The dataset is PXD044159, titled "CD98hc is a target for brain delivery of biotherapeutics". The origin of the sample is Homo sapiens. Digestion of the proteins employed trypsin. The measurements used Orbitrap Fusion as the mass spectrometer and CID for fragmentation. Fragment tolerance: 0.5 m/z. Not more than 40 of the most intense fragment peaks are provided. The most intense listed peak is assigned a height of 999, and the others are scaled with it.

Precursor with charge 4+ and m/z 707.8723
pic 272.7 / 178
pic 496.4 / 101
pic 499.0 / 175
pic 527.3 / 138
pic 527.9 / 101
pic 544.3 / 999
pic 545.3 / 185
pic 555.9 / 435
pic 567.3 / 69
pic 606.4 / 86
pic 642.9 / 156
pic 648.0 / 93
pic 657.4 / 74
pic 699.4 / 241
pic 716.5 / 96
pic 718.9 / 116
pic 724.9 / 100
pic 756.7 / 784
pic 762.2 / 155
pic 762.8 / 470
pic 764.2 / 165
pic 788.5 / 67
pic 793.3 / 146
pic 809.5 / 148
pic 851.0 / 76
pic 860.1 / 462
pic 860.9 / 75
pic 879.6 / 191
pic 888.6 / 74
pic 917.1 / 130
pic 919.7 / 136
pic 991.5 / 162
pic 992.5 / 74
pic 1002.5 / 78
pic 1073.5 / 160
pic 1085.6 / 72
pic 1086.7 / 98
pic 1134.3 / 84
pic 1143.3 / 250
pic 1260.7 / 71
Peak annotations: 272.7 [y3++], 496.4 [b8++], 499.0 [y8++], 527.3 [y9++ or y3-NH3+], 544.3 [y3+], 545.3 [y3+ isotope], 555.9 [y10++], 606.4 [y11++], 657.4 [y4+], 699.4 [y12++], 716.5 [b12++], 764.2 [y13++], 793.3 [b6+], 809.5 [b13++], 851.0 [b14-H2O++], 860.1 [b14++], 879.6 [b15-H2O++], 888.6 [b15++], 917.1 [b16++], 919.7 [y16++], 991.5 [b8+], 992.5 [b8+ isotope], 1086.7 [b20++], 1143.3 [b21++]
Candidate: [TMT6plex]-C[Carbamidomethyl]SATGSPTPTLEWTGGPGGQLPAK[TMT6plex]
Confidence: probable
Runners-up: none found
PTMs: a TMT 6/10/11-plex tag on the N-terminus, carbamidomethylation on C1 and a TMT 6/10/11-plex tag on K24 | Formula: C118[13C]8H200N30[15N]2O39S | Theoretical neutral mass: 2827.4580 Da | Matched intensity: 65% | Bond coverage: 10 of 23 | From protein: Basement membrane-specific heparan sulfate proteoglycan core protein (HSPG2, P98160) | Protein positions: 1887-1910 | Observed mass: 2827.460 Da | Stretches of unproven order: C1-S6, P7-T8, P9-L11, P17-Q20, P22-K24